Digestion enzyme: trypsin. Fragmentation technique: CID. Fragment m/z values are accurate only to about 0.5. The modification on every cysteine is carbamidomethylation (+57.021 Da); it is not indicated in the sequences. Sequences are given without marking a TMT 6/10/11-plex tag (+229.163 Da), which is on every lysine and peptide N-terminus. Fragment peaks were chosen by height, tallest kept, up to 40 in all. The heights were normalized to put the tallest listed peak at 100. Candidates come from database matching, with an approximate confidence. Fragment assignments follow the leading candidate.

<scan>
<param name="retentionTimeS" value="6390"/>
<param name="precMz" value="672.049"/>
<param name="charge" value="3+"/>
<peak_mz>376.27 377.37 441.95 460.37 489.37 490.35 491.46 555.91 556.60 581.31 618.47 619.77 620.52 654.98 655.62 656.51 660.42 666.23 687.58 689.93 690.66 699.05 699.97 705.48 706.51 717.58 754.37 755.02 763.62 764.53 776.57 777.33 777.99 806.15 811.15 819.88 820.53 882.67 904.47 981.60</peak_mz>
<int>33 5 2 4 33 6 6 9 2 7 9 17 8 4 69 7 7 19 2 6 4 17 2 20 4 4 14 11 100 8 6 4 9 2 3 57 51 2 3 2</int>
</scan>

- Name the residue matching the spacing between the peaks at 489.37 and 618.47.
  For a gap of 129.10, the match is glutamate (E), with residue mass 129.04.

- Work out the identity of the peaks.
  376.27 y1, 489.37 y2, 618.47 y3, 705.48 y4, 776.57 y5, 904.47 y6, 581.31 b3, 882.67 b6, 441.95 b6^2, 981.60 b7, 491.46 b7^2, 555.91 b8^2, 619.77 b9^2, 655.62 b10^2, 699.05 b11^2, 763.62 b12^2, 819.88 b13^2, 689.93 b11-18^2, 754.37 b12-18^2, 666.23 precursor-18^3, 377.37 y1 isotope, 490.35 y2 isotope, 706.51 y4 isotope

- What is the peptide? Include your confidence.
  THLPGFVEQASELK
Conf.: very strong, 99%

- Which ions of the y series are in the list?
  y1, y2, y3, y4, y5 and y6.

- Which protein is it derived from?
  Peroxiredoxin-5 (PRDX5, G0T336), residues 78 to 91.